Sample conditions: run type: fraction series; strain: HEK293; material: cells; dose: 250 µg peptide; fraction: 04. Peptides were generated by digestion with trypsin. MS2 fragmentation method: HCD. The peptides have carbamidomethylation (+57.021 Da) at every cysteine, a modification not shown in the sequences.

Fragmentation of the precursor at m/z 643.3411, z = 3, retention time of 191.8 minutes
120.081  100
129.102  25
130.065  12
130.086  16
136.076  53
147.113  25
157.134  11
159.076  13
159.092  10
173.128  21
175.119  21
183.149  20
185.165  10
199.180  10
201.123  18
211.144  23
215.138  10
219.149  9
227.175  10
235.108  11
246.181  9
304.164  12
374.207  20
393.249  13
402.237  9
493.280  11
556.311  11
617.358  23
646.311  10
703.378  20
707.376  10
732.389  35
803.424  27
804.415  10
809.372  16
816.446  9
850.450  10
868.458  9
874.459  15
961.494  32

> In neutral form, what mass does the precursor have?
The calculation (m/z − 1.00728) × 3 returns 1927.001 Da.

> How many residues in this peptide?
A total of 18 residues.

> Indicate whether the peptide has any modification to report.
No reportable modification.

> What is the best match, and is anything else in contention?
FSLPLYFVSAADGTNVVK, 99%

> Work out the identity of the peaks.
ion	m/z
imm(F)	120.081
y1-H2O	129.102
y1-NH3	130.086
imm(Y)	136.076
y1	147.113
internal-SA	159.076
y3(2+)	173.128
internal-LP-CO	183.149
internal-SL	201.123
internal-LP	211.144
b2	235.108
y2	246.181
internal-PLY	374.207
y6	617.358
b6-H2O	703.378
internal-PLYFVS	707.376
y7	732.389
y8	803.424
b7-H2O	850.450
b7	868.458
y9	874.459
y10	961.494

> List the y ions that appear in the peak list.
y1, y2, y3, y6, y7, y8, y9 and y10.

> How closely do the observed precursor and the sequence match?
theoretical_mz=643.3436; error=-4.0 ppm.

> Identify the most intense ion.
You are looking at imm(F) at m/z 120.081, which corresponds to the immonium ion of phenylalanine.

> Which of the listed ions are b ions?
b2 and b7.